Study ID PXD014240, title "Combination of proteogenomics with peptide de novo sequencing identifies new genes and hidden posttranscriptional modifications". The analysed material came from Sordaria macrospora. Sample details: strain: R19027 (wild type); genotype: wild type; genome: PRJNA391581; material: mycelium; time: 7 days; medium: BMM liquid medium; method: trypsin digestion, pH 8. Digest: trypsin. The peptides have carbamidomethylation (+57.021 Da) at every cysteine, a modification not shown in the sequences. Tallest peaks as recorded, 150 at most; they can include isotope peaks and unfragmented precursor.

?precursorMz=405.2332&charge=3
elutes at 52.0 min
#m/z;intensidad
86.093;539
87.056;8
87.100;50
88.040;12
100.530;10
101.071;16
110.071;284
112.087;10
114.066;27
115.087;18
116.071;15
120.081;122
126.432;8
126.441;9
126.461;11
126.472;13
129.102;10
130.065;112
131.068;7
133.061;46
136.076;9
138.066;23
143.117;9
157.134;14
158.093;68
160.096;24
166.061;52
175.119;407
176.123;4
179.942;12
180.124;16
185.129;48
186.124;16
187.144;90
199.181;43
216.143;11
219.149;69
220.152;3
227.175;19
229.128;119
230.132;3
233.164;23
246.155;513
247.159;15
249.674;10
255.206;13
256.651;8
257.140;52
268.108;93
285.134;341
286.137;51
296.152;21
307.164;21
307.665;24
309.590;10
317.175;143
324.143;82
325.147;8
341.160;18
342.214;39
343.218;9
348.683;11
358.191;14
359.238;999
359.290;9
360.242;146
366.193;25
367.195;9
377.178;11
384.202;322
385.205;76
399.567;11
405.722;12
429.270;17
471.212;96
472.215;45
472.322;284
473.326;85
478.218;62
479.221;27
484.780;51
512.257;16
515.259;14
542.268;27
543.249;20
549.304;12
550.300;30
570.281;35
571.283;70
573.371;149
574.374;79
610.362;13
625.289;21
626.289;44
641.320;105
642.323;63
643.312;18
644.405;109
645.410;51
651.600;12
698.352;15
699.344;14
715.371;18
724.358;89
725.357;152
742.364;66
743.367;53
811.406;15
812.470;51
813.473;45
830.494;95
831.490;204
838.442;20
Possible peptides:
1) VFHWATIIAR	0.99
Modifications: none
Chemical formula: C59H88N16O12
Precursor mass error: +0.8 ppm
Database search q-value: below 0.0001
Organism: Sordaria macrospora
Residues whose order the peaks leave open: V1-H3
Interpreted peaks: 110.071: imm H, 112.087: imm R-NH3, 120.081: imm F, 157.134: int IA-CO, 158.093: y1-NH3, 175.119: y1, 176.123: y1 13C, 180.124: y3++, 185.129: int IA, 199.181: int II-CO, 219.149: a2, 220.152: a2 13C, 227.175: int II, 229.128: y2-NH3, 230.132: y2-NH3 13C, 246.155: y2, 247.159: y2 13C, 257.140: int FH-CO, 285.134: int FH, 286.137: int FH 13C, 296.152: int HW-CO, 324.143: int HW, 325.147: int HW 13C, 342.214: y3-NH3, 343.218: y3-NH3 13C, 359.238: y3, 360.242: y3 13C, 366.193: b3-H2O, 367.195: b3-H2O 13C, 384.202: b3, 385.205: b3 13C, 471.212: int FHW, 472.215: int FHW 13C, 472.322: y4, 473.326: y4 13C, 570.281: b4, 573.371: y5, 574.374: y5 13C, 641.320: b5, 642.323: b5 13C, 644.405: y6, 645.410: y6 13C, 724.358: b6-H2O, 742.364: b6, 743.367: b6 13C, 812.470: y7-H2O, 813.473: y7-H2O 13C, 830.494: y7